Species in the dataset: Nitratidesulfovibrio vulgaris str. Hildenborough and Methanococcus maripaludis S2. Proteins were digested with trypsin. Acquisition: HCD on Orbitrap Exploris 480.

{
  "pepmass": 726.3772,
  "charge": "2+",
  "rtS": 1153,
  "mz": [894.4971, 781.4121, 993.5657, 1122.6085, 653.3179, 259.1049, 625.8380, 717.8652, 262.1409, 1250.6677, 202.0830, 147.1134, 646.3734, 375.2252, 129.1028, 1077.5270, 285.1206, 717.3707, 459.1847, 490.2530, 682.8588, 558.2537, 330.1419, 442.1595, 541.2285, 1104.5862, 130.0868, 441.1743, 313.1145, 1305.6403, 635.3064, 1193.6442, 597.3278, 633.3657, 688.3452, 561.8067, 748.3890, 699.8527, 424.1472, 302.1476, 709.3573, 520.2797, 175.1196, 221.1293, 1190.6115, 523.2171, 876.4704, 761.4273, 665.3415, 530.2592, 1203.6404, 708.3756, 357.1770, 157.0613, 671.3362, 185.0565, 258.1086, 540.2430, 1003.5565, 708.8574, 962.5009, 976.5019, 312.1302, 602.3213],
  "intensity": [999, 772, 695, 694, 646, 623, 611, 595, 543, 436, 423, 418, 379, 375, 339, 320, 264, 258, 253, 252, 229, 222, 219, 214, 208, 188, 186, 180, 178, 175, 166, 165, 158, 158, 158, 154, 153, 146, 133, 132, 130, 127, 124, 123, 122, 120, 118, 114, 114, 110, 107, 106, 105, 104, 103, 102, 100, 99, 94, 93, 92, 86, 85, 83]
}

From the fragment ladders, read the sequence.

The neutral mass of the precursor (m/z 726.3772, 2+) is 1450.740 Da.

In the y series, reading runs from the C-terminus and begins at water plus a proton (19.018):
y1 147.1134: +128.0956 = K
y2 262.1409: +115.0275 = D
y3 375.2252: +113.0843 = L/I
y4 490.2530: +115.0278 = D
y5 653.3179: +163.0649 = Y
y6 781.4121: +128.0942 = K
y7 894.4971: +113.0850 = L/I
y8 993.5657: +99.0686 = V
y9 1122.6085: +129.0428 = E
y10 1193.6442: +71.0357 = A
y11 1250.6677: +57.0235 = G
The gap from the last y ion to the whole peptide (MH+) is 201.08, which corresponds to a gap (could be N + S, in either order)

With a proton (1.007) as the starting point, the b ladder from the N-terminus reads:
b2 202.0830: +201.0757 = a gap (could be N + S, in either order)
b3 259.1049: +57.0219 = G
b4 330.1419: +71.0370 = A
b5 459.1847: +129.0428 = E
b6 558.2537: +99.0690 = V
b7 671.3362: +113.0825 = L/I
b9 962.5009: +291.1647 = a gap (could be K + Y, in either order)
b10 1077.5270: +115.0261 = D
b11 1190.6115: +113.0845 = L/I
b12 1305.6403: +115.0288 = D
Taking water and the last b ion from MH+ leaves 128.10 = K

The steps fix <201.0757>GAEVLKYDLDK, where a mass stands for residues that they leave open. Leu and Ile weigh the same, so both are written L.

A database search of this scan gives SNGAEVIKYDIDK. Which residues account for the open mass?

201.0757 = SN (calculated 201.075)
The peptide's calculated mass is 1450.730 Da.

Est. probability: 99%
Assignments:
y(1)-H2O	129.1028
y(1)-NH3	130.0868
y(1)	147.1134
b(2)-NH3	185.0565
b(2)	202.0830
int. GAE	258.1086
b(3)	259.1049
y(2)	262.1409
a(4)	302.1476
b(4)-H2O	312.1302
b(4)-NH3	313.1145
b(4)	330.1419
int. GAEV	357.1770
y(3)	375.2252
b(5)-H2O	441.1743
b(5)-NH3	442.1595
b(5)	459.1847
y(4)	490.2530
int. IKYD	520.2797
b(10)-H2O++	530.2592
b(6)-H2O	540.2430
b(6)-NH3	541.2285
b(6)	558.2537
y(9)++	561.8067
y(10)++	597.3278
y(11)++	625.8380
y(5)-H2O	635.3064
y(5)	653.3179
b(7)	671.3362
y(12)++	682.8588
precursor-H2O++	717.3707
precursor-NH3++	717.8652
y(6)	781.4121
y(7)	894.4971
b(9)	962.5009
y(8)	993.5657
b(10)	1077.5270
y(9)	1122.6085
b(11)	1190.6115
y(10)	1193.6442
y(11)	1250.6677
b(12)	1305.6403
Probable co-eluting peptide: TFAEELQTQTKR (2+), giving y(1) 175.1196, y(5) 633.3657, y(6) 761.4273, y(8) 1003.5565, y(10) 1203.6404